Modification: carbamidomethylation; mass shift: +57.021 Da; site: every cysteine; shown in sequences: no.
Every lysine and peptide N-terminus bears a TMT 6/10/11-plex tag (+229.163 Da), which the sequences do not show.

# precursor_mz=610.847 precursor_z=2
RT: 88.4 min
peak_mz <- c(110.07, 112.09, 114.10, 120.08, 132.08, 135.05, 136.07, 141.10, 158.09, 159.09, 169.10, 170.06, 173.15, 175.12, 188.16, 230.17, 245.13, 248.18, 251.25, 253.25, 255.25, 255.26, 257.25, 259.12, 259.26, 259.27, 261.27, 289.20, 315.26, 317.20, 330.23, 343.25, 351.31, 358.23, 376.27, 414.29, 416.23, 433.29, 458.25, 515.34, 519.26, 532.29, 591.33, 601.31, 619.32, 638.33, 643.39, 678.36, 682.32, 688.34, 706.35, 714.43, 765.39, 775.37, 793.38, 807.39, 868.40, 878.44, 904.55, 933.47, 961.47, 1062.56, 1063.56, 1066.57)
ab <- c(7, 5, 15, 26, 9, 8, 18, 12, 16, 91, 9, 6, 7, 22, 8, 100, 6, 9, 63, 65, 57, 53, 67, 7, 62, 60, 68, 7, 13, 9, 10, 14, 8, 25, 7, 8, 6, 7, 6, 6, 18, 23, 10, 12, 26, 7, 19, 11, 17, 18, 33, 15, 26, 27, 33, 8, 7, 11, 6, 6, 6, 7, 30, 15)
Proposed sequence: LATQAFNAR
Est. probability: 90%
Elemental formula: C51[13C]4H90N15[15N]O15
Share of listed intensity explained: 21%
Cleavages seen: 6 of 8
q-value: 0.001
Residues whose order the peaks leave open: F6-A8
Ion assignments: {"230.17": "intact tag", "706.35": "y6", "120.08": "immonium F", "175.12": "y1", "643.39": "b4", "158.09": "y1-17", "714.43": "b5", "343.25": "b1", "315.26": "a1", "878.44": "y8", "414.29": "b2", "515.34": "b3", "112.09": "immonium R-17"}

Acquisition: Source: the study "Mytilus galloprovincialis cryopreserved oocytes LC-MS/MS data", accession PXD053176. The biological source of the sample is Mytilus galloprovincialis. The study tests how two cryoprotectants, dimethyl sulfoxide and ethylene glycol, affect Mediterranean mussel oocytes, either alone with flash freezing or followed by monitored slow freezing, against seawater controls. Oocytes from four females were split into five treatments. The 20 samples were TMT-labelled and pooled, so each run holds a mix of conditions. The proteins had been digested by trypsin. MS/MS acquired on LTQ Orbitrap Elite.